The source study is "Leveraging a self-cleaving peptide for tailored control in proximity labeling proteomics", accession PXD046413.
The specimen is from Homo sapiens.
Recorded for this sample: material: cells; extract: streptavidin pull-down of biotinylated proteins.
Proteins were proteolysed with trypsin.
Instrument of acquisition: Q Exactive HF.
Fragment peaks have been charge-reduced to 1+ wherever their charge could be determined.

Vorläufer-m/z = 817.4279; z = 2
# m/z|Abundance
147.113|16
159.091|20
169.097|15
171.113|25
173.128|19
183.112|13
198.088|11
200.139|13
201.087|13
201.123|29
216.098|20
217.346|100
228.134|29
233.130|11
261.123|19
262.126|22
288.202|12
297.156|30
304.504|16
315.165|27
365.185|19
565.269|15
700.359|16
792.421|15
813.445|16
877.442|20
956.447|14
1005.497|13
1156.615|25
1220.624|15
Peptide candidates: {"VAGSVTELIQAAEAM(ox)K": "high"}
Formula: C69H120N18O25S
Mass error: +1.2 ppm
Source protein: Talin-1 (TLN1, Q9Y490)
Organism: Homo sapiens
Measured neutral mass: 1632.841 Da
Residues whose order the peaks leave open: V1-A2, T6-L8, I9-A11, A12-E13, A14-M15
Fragment annotation: 147.113 y1, 365.185 y3, 565.269 y5, 877.442 y8, 1220.624 y11, 171.113 b2, 228.134 b3, 315.165 b4, 700.359 y7-CH4SO, 813.445 y8-CH4SO, 1156.615 y11-CH4SO, 297.156 b4-H2O, 200.139 a3, 198.088 internal AGS-H2O, 216.098 internal AGS